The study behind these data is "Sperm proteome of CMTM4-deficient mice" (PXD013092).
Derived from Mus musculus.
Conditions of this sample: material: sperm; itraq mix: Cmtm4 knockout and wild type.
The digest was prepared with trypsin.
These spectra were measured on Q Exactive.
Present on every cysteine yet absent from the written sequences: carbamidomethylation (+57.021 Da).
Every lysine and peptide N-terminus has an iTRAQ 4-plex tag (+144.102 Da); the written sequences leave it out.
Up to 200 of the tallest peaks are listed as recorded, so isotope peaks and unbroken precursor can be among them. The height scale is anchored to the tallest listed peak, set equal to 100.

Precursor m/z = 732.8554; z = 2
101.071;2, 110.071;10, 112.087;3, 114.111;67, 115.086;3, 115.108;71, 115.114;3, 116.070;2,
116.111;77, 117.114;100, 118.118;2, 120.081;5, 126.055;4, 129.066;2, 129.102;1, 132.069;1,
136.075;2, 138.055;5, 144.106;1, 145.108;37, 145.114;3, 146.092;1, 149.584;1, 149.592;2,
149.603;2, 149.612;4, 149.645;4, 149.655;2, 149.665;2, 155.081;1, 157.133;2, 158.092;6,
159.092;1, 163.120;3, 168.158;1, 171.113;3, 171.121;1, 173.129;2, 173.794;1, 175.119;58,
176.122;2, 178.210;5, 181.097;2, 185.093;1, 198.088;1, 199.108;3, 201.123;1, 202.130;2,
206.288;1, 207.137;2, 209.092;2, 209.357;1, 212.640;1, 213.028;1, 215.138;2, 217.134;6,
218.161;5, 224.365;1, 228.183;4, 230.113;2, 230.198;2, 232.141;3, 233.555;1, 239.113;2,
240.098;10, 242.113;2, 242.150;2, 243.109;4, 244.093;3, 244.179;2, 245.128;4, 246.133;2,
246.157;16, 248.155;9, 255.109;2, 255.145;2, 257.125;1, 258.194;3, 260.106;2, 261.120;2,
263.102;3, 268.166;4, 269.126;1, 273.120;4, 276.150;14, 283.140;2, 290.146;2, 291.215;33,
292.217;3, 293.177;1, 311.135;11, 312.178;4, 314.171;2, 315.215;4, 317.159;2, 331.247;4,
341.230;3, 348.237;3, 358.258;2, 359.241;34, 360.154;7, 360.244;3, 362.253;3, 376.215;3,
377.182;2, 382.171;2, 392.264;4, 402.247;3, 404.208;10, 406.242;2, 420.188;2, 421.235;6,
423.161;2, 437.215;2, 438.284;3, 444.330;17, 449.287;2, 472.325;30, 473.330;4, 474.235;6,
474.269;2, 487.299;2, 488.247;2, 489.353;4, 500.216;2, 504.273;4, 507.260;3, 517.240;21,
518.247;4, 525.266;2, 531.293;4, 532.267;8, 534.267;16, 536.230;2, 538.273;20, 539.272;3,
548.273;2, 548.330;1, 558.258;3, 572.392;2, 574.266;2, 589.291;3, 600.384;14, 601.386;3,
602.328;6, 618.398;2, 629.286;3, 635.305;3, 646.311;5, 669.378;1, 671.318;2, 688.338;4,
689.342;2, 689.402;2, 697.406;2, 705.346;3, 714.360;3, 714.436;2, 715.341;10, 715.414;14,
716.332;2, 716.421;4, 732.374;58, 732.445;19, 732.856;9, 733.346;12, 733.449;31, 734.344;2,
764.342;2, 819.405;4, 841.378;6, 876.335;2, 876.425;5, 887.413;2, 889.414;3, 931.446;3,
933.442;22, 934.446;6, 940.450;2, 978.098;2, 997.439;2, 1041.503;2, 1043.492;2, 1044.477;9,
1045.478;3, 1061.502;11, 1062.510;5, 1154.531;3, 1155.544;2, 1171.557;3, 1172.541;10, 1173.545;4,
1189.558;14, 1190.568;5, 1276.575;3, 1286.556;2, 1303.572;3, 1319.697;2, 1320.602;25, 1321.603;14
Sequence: MQQGGSPTPFDR
Probability correct: 99%
PTMs: only the fixed ones
Chemical formula: C59[13C]3H97N18[15N]O20S
Calculated monoisotopic mass: 1463.6949 Da
Error: +0.9 ppm
Share of listed intensity explained: 49%
Cleavages seen: 9 of 11
Order not shown by the fragments: S6-T8
Peak annotations: 175.119 [y(1) +R]; 290.146 [y(2) +D]; 437.215 [y(3) +F]; 534.267 [y(4) +P]; 819.405 [y(7) +SPT]; 876.425 [y(8) +G]; 933.442 [y(9) +G]; 1061.502 [y(10) +Q]; 1189.558 [y(11) +Q]; 276.150 [b(1) +M]; 404.208 [b(2) +Q]; 532.267 [b(3) +Q]; 589.291 [b(4) +G]; 646.311 [b(5) +G]; 931.446 [b(8) +SPT]; 158.092 [y(1)-17]; 273.120 [y(2)-17]; 420.188 [y(3)-17]; 517.240 [y(4)-17]; 714.360 [y(6)-18]; 1043.492 [y(10)-18]; 1044.477 [y(10)-17]; 1171.557 [y(11)-18]; 1172.541 [y(11)-17]; 629.286 [b(5)-17]; 248.155 [a(1)]; 376.215 [a(2)]; 504.273 [a(3)]; 732.856 [precursor^2]; 242.113 [int GSP]; 243.109 [int QGG]; 360.154 [int PFD]; 558.258 [int PTPFD]; 101.071 [imm(Q)]; 112.087 [imm(R-17)]; 120.081 [imm(F)]; 145.108 [whole tag]; 114.111 [tag reporter]; 115.108 [tag reporter]; 115.114 [tag reporter]; 116.111 [tag reporter]; 117.114 [tag reporter]; 118.118 [tag reporter 13C]; 176.122 [y(1) 13C]; 518.247 [y(4)-17 13C]; 934.446 [y(9) 13C]; 1045.478 [y(10)-17 13C]; 1062.510 [y(10) 13C]; 1173.545 [y(11)-17 13C]; 1190.568 [y(11) 13C]